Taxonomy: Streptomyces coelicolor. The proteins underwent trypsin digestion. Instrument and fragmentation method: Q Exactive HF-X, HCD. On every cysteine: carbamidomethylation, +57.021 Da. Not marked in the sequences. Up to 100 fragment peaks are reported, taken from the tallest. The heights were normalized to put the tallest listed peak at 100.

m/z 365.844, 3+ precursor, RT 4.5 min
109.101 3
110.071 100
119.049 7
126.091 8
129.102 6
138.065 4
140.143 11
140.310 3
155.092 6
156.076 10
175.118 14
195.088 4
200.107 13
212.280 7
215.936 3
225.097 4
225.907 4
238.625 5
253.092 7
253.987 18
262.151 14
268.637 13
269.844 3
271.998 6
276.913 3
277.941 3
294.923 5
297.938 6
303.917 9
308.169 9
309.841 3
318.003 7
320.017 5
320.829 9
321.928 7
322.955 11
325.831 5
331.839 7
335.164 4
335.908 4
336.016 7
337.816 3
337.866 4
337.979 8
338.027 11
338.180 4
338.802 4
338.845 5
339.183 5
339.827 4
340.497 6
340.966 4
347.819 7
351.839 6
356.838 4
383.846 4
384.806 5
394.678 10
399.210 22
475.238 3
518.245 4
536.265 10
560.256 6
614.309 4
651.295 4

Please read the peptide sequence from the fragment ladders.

Precursor record: m/z 365.844 | charge 3+ | neutral mass 1094.510 Da.

y ladder, starting at 19.018 for water plus a proton, read from the C-terminus:
y1 175.118: +156.100 = R
y2 262.151: +87.033 = S
y3 399.210: +137.059 = H
y4 536.265: +137.055 = H
y5 651.295: +115.030 = D
Intact peptide (MH+) less the final y ion: 444.22 = an open gap

b series | from N-terminus | start H+ (1.007):
b? 308.169: +307.162 = an open gap
b? 560.256: +252.087 = a mass that would fit D + H

b 308.169 plus y 651.295 differs from the neutral mass plus two protons by 137.06 = H

The steps fix [307.162]HDHHSR, where a mass stands for residues that they leave open.

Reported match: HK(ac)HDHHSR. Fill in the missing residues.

307.162 = HK(ac) (calculated 307.164)
Total: 1094.512 Da calculated, 1094.510 Da from the precursor.

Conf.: 0.99
Peaks accounted for:
110.07 → immonium H
126.09 → immonium K(ac)-NH3
175.12 → y1
200.11 → y3^2
225.10 → internal HS
253.09 → internal HD
262.15 → y2
268.64 → y4^2
308.17 → b2
394.68 → y6^2
399.21 → y3
536.27 → y4
560.26 → b4
651.30 → y5